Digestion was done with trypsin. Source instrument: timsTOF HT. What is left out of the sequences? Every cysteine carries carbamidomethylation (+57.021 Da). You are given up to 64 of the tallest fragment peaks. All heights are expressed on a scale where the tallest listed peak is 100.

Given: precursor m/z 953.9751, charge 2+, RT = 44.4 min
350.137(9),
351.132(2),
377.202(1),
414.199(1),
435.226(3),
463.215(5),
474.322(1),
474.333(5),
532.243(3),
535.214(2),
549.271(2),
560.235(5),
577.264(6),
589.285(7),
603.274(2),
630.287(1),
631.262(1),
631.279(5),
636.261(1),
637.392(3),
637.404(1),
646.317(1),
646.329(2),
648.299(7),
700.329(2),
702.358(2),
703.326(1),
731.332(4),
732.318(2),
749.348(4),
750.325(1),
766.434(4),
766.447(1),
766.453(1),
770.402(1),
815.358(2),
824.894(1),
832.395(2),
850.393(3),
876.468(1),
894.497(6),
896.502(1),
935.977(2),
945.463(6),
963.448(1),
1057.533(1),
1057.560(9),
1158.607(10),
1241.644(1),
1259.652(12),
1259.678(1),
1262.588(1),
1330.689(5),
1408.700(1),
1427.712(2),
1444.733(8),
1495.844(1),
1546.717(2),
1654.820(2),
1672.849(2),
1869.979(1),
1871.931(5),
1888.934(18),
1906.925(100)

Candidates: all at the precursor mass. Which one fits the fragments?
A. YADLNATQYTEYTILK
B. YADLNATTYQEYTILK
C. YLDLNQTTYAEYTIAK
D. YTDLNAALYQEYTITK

B

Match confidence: 0.99
Peak labels:
* 1259.652 = y(10)+
* 1158.607 = y(9)+
* 1057.560 = y(8)+
* 350.137 = b(3)+
* 1444.733 = y(12)+
* 648.299 = b(6)+
* 945.463 = parent-NH3++
* 894.497 = y(7)+
* 577.264 = b(5)+
* 631.279 = b(6)-NH3+
* 1330.689 = y(11)+
* 560.235 = b(5)-NH3+
* 474.333 = y(4)+
* 463.215 = b(4)+
* 731.332 = b(7)-H2O+
* 749.348 = b(7)+
* 766.434 = y(6)+
* 435.226 = a(4)+
* 850.393 = b(8)+
* 637.392 = y(5)+
* 732.318 = b(7)-NH3+
* 1427.712 = y(12)-NH3+
* 1654.820 = y(14)-H2O+
* 832.395 = b(8)-H2O+
* 1672.849 = y(14)+
* 549.271 = a(5)+
* 770.402 = y(13)-H2O++
* 1241.644 = y(10)-H2O+
* 630.287 = b(6)-H2O+
* 414.199 = int(ADLN)
Another precursor seems to contribute: LFTFHADICTLPDTEK/2 at m/z 954.47, with y(3)+ 377.202, y(5)+ 589.285, y(8)+ 963.448, y(11)+ 1262.588, y(13)+ 1546.717